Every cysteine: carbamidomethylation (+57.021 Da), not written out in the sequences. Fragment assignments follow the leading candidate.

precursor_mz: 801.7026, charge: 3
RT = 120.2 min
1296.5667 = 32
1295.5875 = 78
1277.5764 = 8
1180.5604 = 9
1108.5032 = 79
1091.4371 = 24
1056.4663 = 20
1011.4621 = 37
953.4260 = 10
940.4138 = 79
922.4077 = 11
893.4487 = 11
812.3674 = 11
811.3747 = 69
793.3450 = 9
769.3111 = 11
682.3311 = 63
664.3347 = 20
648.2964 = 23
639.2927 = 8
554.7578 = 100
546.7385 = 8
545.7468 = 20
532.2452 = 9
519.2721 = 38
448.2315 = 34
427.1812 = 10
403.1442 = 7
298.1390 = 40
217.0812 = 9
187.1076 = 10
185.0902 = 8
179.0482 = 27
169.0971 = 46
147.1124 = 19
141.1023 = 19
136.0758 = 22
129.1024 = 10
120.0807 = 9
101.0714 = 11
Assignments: {"y1": 179.0482, "y3": 448.2315, "y4": 519.2721, "y5": 682.3311, "y6": 811.3747, "y7": 940.4138, "y8": 1011.4621, "y9": 1108.5032, "y9^2": 554.7578, "b6": 664.3347, "b8": 893.4487, "b11": 1180.5604, "b12": 1295.5875, "b12^2": 648.2964, "b19^2": 1056.4663, "y7-H2O": 922.4077, "y9-H2O^2": 545.7468, "b12-H2O": 1277.5764, "b12-H2O^2": 639.2927, "a2": 187.1076, "PA-CO internal": 141.1023, "PA internal": 169.0971, "TD internal": 217.0812, "PAE internal": 298.1390, "TDAD internal": 403.1442, "PAEE internal": 427.1812, "immonium Q": 101.0714, "immonium Y": 136.0758}
Putative peptide: VDQALHTQTDADPAEEYARLC - 0.99
Modified residues: only the fixed ones
Monoisotopic mass: 2402.0809 Da
Intensity explained: 85%
Bonds covered: 12 of 20
Observed mass: 2402.086 Da
Order not fixed by the main ion series: V1-H6, T7-Q8, T9-A11

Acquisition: The sample was taken from Homo sapiens. Conditions of this sample: material: colorectal tissue, microdissected cells (FFPE); clinical group: cancer. Spectra were acquired by HCD fragmentation.